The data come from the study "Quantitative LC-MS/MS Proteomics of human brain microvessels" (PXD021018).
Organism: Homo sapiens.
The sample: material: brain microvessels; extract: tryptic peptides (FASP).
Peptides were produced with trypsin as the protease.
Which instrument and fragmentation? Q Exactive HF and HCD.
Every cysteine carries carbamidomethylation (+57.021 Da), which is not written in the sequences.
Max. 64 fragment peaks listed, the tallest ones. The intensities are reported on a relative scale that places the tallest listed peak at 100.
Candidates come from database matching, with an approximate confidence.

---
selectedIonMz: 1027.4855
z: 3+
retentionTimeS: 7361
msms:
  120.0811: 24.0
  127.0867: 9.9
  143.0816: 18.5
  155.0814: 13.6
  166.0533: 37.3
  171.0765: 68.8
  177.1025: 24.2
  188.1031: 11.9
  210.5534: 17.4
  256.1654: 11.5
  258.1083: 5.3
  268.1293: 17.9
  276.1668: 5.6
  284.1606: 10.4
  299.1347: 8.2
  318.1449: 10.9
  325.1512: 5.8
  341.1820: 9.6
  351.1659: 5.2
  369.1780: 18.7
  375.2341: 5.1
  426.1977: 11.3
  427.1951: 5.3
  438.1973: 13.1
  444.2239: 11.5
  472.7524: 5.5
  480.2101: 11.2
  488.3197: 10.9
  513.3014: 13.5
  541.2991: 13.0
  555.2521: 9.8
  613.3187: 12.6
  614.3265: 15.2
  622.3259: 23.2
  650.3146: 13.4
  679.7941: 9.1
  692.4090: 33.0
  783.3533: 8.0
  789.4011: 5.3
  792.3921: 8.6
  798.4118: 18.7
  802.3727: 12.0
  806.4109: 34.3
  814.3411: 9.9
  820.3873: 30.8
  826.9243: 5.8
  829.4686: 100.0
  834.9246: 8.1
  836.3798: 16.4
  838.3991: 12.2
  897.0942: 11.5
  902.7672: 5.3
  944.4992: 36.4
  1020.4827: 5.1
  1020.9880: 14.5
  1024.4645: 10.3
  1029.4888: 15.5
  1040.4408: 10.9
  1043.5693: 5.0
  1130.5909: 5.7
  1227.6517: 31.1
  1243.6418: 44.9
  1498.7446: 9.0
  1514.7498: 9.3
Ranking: not identified
Measured neutral mass: 3079.435 Da